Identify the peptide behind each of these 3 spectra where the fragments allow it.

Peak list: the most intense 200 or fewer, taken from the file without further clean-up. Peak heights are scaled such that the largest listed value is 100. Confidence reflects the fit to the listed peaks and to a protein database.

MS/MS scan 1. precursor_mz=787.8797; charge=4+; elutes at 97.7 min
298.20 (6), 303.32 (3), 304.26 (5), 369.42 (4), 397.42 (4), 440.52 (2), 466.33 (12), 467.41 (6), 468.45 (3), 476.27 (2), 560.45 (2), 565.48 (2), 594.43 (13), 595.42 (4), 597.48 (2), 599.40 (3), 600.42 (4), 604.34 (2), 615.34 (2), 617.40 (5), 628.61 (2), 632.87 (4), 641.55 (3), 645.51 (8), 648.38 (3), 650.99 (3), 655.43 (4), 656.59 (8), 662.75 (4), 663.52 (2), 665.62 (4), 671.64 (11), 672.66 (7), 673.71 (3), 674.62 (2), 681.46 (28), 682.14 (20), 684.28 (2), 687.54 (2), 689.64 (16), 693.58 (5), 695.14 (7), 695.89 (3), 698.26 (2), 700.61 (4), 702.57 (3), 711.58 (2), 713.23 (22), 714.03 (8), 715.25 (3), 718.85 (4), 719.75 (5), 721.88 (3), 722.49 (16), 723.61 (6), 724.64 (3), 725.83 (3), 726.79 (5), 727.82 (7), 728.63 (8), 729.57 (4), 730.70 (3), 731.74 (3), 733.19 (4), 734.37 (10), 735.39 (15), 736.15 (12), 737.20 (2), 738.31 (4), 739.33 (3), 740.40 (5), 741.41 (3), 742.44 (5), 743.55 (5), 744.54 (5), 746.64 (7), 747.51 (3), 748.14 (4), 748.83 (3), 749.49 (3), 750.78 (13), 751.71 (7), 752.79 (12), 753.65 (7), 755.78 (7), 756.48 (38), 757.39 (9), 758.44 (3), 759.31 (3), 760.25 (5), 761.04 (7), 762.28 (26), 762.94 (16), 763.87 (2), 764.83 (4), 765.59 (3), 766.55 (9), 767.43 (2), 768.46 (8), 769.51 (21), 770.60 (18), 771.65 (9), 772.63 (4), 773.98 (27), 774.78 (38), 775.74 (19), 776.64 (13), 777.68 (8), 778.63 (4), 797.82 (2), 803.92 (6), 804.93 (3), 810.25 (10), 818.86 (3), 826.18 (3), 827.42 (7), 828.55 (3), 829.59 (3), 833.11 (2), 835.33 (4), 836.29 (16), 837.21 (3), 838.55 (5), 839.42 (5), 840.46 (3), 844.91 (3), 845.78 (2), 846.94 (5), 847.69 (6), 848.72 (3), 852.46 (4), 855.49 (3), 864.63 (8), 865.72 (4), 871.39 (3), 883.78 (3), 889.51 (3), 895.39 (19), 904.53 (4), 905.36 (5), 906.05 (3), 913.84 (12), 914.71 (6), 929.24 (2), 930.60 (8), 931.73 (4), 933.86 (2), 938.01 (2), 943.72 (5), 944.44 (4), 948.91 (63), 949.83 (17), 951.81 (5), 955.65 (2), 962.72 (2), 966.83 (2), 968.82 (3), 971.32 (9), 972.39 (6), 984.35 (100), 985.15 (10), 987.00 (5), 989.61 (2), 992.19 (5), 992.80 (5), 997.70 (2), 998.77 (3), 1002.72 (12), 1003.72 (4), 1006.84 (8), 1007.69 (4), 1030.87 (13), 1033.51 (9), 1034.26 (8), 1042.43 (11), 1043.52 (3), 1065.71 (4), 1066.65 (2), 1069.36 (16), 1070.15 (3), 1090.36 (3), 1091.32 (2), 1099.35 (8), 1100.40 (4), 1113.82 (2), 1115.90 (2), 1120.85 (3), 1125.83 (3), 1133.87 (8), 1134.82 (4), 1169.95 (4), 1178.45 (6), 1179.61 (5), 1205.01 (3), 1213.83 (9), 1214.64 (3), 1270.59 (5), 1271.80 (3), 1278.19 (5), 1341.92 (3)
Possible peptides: {"QSGQTDPLQKEELQ[Deamidated]SGVDAANSAAQQYQR": "outside chance, 35%", "QSGQTDPLQKEELQSGVDAANSAAQQYQR at M+1": "outside chance, 25%", "QSGQTDPLQKEELQSGVDAAN[Deamidated]SAAQQYQR": "outside chance, 15%", "QSGQTDPLQ[Deamidated]KEELQSGVDAANSAAQQYQR": "outside chance, 10%"}
Marked peaks, assuming the first: 774.78 y21+++ | 722.49 y5+ | 836.29 b15++ | 594.43 y4+ | 466.33 y3+ | 913.84 b17++ | 1042.43 b20++ | 671.64 b12++ | 971.32 b18++ | 1033.51 y19++ or b20-H2O++ | 723.61 y5+ isotope | 595.42 y4+ isotope

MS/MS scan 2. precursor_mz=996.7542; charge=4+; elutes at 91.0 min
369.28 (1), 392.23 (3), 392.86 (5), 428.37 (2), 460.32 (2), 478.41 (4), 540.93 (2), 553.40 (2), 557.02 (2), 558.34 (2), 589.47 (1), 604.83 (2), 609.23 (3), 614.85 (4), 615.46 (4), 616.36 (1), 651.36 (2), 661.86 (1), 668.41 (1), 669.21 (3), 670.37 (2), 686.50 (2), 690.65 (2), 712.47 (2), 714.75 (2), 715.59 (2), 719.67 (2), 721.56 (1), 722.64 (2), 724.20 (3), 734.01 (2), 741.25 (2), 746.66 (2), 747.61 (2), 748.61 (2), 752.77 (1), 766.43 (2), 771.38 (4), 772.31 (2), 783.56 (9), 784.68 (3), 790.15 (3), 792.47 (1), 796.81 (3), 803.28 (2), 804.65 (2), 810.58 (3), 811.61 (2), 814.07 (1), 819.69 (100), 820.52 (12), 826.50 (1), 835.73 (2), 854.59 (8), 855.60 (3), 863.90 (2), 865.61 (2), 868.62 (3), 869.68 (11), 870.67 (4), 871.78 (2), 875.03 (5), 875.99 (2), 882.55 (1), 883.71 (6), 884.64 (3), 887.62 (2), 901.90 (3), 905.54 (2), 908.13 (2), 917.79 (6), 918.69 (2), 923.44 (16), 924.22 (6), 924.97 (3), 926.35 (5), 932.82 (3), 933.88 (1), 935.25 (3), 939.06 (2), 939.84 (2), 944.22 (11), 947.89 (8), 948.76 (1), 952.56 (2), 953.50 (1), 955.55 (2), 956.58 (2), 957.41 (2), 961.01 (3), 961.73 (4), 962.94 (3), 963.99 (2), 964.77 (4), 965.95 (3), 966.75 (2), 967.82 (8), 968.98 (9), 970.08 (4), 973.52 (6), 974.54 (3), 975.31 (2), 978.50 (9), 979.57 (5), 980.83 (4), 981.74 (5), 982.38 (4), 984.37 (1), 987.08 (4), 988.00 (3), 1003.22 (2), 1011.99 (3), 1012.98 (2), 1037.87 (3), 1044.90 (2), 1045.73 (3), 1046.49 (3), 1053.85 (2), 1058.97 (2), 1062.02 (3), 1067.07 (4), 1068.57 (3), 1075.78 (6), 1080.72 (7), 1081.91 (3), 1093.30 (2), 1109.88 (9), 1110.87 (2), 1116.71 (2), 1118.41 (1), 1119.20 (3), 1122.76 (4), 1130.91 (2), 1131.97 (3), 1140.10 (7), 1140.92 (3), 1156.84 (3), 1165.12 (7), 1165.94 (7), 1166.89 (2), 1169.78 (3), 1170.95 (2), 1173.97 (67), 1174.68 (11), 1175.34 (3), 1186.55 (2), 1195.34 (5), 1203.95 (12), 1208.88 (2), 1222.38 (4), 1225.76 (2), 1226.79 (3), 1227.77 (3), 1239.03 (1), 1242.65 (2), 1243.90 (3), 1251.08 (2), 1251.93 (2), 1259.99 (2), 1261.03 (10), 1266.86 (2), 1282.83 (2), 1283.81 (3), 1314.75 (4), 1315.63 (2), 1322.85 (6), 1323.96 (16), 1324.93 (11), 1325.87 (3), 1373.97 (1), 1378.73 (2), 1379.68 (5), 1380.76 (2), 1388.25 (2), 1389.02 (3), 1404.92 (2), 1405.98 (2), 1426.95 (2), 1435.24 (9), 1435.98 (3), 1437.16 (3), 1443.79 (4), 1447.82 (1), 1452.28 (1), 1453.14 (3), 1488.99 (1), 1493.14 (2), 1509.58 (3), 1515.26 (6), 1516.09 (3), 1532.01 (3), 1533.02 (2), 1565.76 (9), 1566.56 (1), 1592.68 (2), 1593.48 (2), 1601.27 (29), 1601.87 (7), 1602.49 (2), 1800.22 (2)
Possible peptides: {"RAQQEQLLLQKQLQQQQQQ[Deamidated]PPSQLC[Carbamidomethyl]TAPASSHER": "outside chance, 30%", "RAQQEQLLLQKQLQQQQQQPPSQ[Deamidated]LC[Carbamidomethyl]TAPASSHER": "outside chance, 25%", "RAQQEQLLLQKQLQQQQQ[Deamidated]QPPSQLC[Carbamidomethyl]TAPASSHER": "outside chance, 25%", "RAQQEQLLLQKQLQQQQ[Deamidated]QQPPSQLC[Carbamidomethyl]TAPASSHER": "outside chance, 5%"}
The peaks do not settle the modification site.
Marked peaks, assuming the first: 819.69 y15++ | 1173.97 b19++ | 1601.27 b27++ | 1203.95 y21++ | 1261.03 y22++ | 968.98 y25+++ | 1109.88 b18++ | 783.56 y7+ | 1565.76 y27++ or b26++ | 1435.24 b24++ | 947.89 y17++ | 1080.72 b9+ | 1443.79 y13+ | 615.46 y5+ | 1045.73 b17++ | 1081.91 b9+ isotope | 784.68 y7+ isotope | 955.55 y9+ | 1208.88 b10+ | 616.36 y5+ isotope

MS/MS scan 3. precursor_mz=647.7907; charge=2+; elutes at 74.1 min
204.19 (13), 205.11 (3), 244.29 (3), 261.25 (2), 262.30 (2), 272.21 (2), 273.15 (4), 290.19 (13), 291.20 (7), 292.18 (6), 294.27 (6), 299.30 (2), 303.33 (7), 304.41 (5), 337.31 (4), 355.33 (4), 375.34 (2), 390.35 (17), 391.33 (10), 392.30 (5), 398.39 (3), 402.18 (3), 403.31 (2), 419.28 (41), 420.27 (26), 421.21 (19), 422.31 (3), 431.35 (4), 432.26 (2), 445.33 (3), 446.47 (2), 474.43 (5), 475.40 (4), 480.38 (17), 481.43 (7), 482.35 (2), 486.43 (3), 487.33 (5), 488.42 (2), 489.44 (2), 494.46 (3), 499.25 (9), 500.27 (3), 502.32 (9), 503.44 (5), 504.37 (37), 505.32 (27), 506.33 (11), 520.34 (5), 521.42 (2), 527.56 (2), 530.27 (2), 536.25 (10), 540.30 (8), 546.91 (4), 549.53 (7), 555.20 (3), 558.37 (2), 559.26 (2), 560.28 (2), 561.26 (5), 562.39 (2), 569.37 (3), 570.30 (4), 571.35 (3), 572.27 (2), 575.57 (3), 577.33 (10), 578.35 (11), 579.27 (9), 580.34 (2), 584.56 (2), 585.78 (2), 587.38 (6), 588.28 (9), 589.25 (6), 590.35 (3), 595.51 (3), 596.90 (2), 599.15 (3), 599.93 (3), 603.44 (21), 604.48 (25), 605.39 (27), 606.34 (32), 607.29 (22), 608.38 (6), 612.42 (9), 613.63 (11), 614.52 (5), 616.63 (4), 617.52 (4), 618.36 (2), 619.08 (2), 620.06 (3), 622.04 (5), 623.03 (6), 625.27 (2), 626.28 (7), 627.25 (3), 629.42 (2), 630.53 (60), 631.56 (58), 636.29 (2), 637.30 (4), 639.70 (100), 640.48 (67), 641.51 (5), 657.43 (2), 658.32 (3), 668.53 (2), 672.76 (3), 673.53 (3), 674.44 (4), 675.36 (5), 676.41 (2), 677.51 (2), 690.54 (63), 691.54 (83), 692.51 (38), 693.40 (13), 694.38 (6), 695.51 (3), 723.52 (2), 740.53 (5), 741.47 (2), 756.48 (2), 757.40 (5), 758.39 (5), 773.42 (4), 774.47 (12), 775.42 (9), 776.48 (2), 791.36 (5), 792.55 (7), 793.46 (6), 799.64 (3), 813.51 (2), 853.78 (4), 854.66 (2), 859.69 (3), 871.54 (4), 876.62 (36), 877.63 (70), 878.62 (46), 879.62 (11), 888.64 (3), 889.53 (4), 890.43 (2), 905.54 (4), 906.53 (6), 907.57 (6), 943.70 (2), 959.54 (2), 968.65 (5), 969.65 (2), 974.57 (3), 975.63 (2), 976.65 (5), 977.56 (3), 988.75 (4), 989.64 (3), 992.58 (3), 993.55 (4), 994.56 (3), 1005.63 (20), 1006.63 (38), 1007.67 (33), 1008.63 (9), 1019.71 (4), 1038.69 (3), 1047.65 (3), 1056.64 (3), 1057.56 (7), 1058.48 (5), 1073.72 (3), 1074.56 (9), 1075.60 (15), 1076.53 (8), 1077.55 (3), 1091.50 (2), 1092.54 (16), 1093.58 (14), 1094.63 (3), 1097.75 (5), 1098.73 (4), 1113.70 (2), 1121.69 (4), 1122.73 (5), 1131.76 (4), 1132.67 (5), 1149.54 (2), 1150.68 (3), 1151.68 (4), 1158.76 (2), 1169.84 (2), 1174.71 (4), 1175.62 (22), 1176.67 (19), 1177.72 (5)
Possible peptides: not identified

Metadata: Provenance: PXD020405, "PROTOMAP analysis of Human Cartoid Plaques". Sample organism: Homo sapiens. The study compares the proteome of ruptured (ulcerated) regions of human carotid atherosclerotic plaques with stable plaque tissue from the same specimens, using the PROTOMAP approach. The proteins were cleaved with trypsin. Fragmentation by CID. Fragment m/z values are accurate only to about 0.5.